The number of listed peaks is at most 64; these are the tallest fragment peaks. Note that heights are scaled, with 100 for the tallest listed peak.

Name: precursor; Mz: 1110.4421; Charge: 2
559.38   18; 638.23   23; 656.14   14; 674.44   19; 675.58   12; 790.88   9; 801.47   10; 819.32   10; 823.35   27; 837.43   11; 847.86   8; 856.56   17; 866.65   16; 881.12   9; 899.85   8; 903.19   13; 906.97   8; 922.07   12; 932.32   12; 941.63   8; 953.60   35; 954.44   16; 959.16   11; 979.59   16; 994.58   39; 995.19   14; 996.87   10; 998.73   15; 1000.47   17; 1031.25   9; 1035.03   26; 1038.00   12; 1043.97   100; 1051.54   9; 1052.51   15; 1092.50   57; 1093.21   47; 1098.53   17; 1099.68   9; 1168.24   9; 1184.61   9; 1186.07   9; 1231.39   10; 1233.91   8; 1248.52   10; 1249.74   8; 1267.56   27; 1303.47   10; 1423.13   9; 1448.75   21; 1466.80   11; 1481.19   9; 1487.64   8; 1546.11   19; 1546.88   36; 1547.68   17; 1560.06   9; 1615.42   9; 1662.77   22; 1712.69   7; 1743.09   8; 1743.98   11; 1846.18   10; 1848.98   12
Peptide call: SESSS[+79.9663]PVYTTM[+15.9949]S[+79.9663]LDGQNLK (possible); SESSSPVYT[+79.9663]TM[+15.9949]S[+79.9663]LDGQNLK (unlikely); SES[+79.9663]SSPVYTTM[+15.9949]S[+79.9663]LDGQNLK (unlikely); SESS[+79.9663]SPVYTTM[+15.9949]S[+79.9663]LDGQNLK (unlikely)
Too few site-determining ions to place the modification firmly.
Observed mass: 2218.870 Da
Fragment annotation (first sequence):
| m/z | ion |
|---|---|
| 559.38 | y5+ |
| 674.44 | y6+ |
| 954.44 | y8+ |
| 1303.47 | y11+ |
| 1466.80 | y12+ |
| 1662.77 | y14+ |
| 959.16 | y16++ |
| 856.56 | y8-H3PO4+ |
| 866.65 | y15-H3PO4++ |
| 953.60 | y17-H3PO4++ |
| 819.32 | b8-H3PO4+ |
| 1000.47 | b9-H2O+ |
| 1248.52 | b11-H2O+ |
| 1448.75 | b13-H3PO4+ or y12-H2O+ |

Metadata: The study asks which phosphorylation events depend on the kinase TAR1 in Chlamydomonas reinhardtii under photoautotrophic nitrogen-deficient conditions with air containing 5% CO2. Wild type, the tar1-1 mutant and a third line (C1, probably a complemented line) were sampled at 0, 0.5 and 6 h, with four replicates each, for phosphoproteomics. Sample details: organism: Chlamydomonas reinhardtii; material: cells; genotype: wild type; medium: photoautotrophic, nitrogen-deficient, air with 5% CO2. enzyme=trypsin. The mass spectrometer used for acquisition was LTQ Orbitrap. MS2 resolution: low (0.5 m/z tolerance).